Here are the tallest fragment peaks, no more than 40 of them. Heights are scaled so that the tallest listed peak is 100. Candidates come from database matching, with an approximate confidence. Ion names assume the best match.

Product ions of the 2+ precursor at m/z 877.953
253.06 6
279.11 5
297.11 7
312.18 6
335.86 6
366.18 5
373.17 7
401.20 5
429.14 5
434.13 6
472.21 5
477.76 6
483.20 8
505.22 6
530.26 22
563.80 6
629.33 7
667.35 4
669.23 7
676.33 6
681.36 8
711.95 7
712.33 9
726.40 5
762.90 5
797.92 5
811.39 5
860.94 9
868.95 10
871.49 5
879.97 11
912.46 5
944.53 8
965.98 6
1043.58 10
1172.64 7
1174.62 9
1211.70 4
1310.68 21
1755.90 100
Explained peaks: 530.26: y4, 629.33: y5, 944.53: y8, 1043.58: y9, 1172.64: y10, 712.33: b7, 811.39: b8, 563.80: b11²⁺, 868.95: precursor-H2O²⁺, 366.18: int(HEV)
Suggested sequence: GSSTLHEVTTIVYGYK (confidence 90%)
Modified residues: none
Measured neutral mass: 1753.891 Da
Order not fixed by the main ion series: G1-H6, T9-I11, Y13-K16

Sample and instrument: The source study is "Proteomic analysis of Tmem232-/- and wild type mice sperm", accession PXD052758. Sample source (organism): Mus musculus. The sample: material: sperm from caudal epididymis; time: 8 weeks old; multiplexed genotypes: Tmem232 knockout and wild type. Digest: trypsin. MS instrument: timsTOF Pro. The peak lists were processed by MaxQuant, which moves fragments of known charge to their 1+ m/z.